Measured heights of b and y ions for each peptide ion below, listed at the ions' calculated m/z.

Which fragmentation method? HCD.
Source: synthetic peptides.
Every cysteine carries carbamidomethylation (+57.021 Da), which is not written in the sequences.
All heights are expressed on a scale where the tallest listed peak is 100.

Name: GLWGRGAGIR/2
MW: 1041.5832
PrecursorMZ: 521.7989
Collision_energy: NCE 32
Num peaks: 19
171.113 18 b2
175.119 100 y1
288.203 3 y2
315.196 3 y6(2+)
343.706 9 y7(2+)
345.224 8 y3
357.192 5 b3
414.214 5 b4
416.262 6 y4
434.743 3 b9(2+)
436.746 18 y8(2+)
473.283 43 y5
493.288 5 y9(2+)
570.315 17 b5
686.406 4 y7
698.373 12 b7
755.395 24 b8
868.479 50 b9
872.485 2 y8

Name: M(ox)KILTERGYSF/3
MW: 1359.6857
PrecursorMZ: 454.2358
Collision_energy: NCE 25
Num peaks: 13
166.086 86 y1
253.118 24 y2
276.138 12 b2
389.222 14 b3
444.752 3 b7(2+)
473.263 5 b8(2+)
502.306 4 b4
554.795 40 b9(2+)
598.311 100 b10(2+)
607.332 2 y10(2+)
629.304 2 y5
758.347 7 y6
859.394 6 y7

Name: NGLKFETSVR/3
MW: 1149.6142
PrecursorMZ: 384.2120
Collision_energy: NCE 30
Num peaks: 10
175.119 42 y1
231.637 2 y4(2+)
274.187 16 y2
361.219 56 y3
413.251 32 b4
433.740 4 y7(2+)
462.267 100 y4
560.319 7 b5
591.310 38 y5
738.378 35 y6

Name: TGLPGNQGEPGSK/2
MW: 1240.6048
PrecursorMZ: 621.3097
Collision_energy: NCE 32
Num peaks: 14
147.113 2 y1
159.076 6 b2
234.145 2 y2
272.160 4 b3
291.166 2 y3
388.219 27 y4
485.733 100 y10(2+)
517.262 1 y5
542.275 4 y11(2+)
574.283 8 y6
702.342 3 y7
816.385 4 y8
873.406 12 y9
970.459 38 y10

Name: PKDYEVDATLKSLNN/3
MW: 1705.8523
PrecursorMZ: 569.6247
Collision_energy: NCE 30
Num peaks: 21
133.061 100 y1
226.155 24 b2
247.104 8 y2
341.182 13 b3
366.682 27 b6(2+)
424.195 41 b7(2+)
459.714 8 b8(2+)
504.245 8 b4
510.238 10 b9(2+)
575.315 36 y5
633.288 53 b5
674.343 21 b12(2+)
683.846 10 y12(2+)
688.399 31 y6
730.885 18 b13(2+)
787.907 39 b14(2+)
789.446 28 y7
847.383 30 b7
918.420 18 b8
975.511 11 y9
1019.468 14 b9

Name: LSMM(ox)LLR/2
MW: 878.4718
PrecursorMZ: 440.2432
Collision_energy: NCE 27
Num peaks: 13
175.119 18 y1
201.123 40 b2
274.665 3 y4(2+)
288.203 15 y2
332.164 3 b3
340.185 56 y5(2+)
383.701 16 y6(2+)
401.287 31 y3
479.199 5 b4
548.323 47 y4
592.283 2 b5
679.363 69 y5
766.395 100 y6

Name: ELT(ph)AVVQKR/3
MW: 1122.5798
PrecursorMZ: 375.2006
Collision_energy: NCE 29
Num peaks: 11
175.119 32 y1
216.140 6 y3(2+)
243.134 5 b2
265.674 39 y4(2+)
303.214 33 y2
315.208 69 y5(2+)
350.727 57 y6(2+)
431.272 78 y3
530.341 100 y4
629.409 34 y5
700.446 30 y6

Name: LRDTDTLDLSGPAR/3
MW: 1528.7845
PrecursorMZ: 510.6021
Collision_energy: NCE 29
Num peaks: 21
172.108 4 y3(2+)
175.119 9 y1
244.135 2 y5(2+)
300.677 2 y6(2+)
343.209 13 y3
351.674 8 b6(2+)
385.219 7 b3
400.230 55 y4
408.217 3 b7(2+)
465.730 12 b8(2+)
486.267 3 b4
487.262 100 y5
565.788 3 b10(2+)
600.346 27 y6
601.294 23 b5
702.342 49 b6
708.857 4 y13(2+)
715.373 44 y7
815.426 14 b7
930.453 79 b8
1043.537 3 b9